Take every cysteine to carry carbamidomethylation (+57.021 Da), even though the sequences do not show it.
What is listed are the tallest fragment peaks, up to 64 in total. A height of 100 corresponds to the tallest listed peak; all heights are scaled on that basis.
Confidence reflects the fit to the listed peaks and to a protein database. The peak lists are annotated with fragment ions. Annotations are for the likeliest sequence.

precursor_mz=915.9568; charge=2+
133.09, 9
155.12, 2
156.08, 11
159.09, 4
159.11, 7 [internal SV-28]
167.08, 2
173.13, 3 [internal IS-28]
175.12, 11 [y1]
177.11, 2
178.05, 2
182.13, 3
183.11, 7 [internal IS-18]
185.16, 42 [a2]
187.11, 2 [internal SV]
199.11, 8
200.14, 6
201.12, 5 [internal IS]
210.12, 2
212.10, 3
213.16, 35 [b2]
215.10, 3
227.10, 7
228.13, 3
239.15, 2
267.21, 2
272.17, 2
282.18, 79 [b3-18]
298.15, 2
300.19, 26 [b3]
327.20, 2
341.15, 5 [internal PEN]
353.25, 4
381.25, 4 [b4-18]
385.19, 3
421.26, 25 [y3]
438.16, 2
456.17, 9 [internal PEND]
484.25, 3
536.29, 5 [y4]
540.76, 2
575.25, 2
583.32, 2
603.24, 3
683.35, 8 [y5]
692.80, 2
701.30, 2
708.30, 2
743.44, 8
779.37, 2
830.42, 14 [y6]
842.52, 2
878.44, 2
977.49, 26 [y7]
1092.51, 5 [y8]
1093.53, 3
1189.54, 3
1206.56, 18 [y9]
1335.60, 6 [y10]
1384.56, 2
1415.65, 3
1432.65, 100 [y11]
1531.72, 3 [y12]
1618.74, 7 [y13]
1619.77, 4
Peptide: VISVPENDFFFDFVR [very high]
PTMs: none; Monoisotopic mass: 1829.8988 Da; Error: +0.1 ppm; Protein: Unconventional myosin-VIIa (Myo7a, P97479); Residues: 1953-1967; Organism: Mus musculus; Observed mass: 1829.899 Da; Order not shown by the fragments: V1-I2, F13-V14

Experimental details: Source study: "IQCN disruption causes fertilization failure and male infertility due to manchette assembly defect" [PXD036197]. The sample was taken from Mus musculus. Experimental condition: strain: C57BL/6J; material: testis; time: 8 weeks of age; extract: calmodulin immunoprecipitation eluate. The protease used was trypsin. The mass spectrometer was Q Exactive HF. Note that fragments of known charge are reported as if singly charged.